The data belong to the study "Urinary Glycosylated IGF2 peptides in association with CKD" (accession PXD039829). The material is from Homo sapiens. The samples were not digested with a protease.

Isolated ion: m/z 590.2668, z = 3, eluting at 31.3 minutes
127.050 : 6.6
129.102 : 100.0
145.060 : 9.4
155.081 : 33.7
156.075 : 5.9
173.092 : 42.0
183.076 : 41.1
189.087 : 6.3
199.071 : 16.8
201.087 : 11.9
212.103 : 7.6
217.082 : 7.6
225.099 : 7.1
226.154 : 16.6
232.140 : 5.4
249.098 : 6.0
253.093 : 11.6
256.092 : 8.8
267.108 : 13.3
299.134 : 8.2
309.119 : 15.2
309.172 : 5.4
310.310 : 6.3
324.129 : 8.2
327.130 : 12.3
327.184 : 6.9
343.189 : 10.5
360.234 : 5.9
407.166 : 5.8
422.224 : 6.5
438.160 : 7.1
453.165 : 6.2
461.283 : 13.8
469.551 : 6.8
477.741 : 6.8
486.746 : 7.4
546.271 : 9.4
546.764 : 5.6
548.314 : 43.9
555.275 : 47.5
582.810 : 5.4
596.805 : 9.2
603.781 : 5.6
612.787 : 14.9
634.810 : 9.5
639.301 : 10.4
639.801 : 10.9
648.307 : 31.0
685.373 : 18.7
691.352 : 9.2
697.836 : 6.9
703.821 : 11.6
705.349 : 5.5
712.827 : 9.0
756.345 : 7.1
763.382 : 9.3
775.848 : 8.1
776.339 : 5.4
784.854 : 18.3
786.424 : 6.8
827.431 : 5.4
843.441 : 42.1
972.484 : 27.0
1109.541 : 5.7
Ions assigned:
* 555.275 = y10^2
* 548.314 = y5
* 843.441 = y8
* 173.092 = a2
* 183.076 = b2-H2O
* 648.307 = y12^2
* 972.484 = y9
* 685.373 = y6
* 784.854 = y15^2
* 199.071 = internal SE-H2O
* 612.787 = y11^2
* 461.283 = y4
* 267.108 = internal HE
* 327.130 = b4-H2O
* 201.087 = b2
* 703.821 = y13-H2O^2
* 253.093 = internal DH
* 639.801 = y12-H2O^2 13C
* 343.189 = y6^2
* 639.301 = y12-H2O^2
* 546.271 = y10-H2O^2
* 145.060 = internal GS
* 712.827 = y13^2
* 324.129 = internal ADH
* 775.848 = y15-H2O^2
* 217.082 = internal SE
* 486.746 = y9^2
* 225.099 = internal HS
* 756.345 = y14^2
* 786.424 = y7
* 477.741 = y9-H2O^2
* 127.050 = internal GS-H2O
* 422.224 = y8^2
* 189.087 = internal ST
* 249.098 = internal HE-H2O
* 360.234 = y3
* 1109.541 = y10
* 603.781 = y11-H2O^2
* 546.764 = y10-NH3^2
* 232.140 = y2
* 776.339 = y15-NH3^2
Putative IDs: {"EAGSEADHEGTHSTKRG": 0.99}
Formula: C69H109N25O30
Precursor mass error: +0.8 ppm
Share of listed intensity explained: 66%
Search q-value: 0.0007
Protein: Fibrinogen alpha chain (FGA, P02671)
Residues: 606-622
Taxon: Homo sapiens
Neutral mass: 1767.779 Da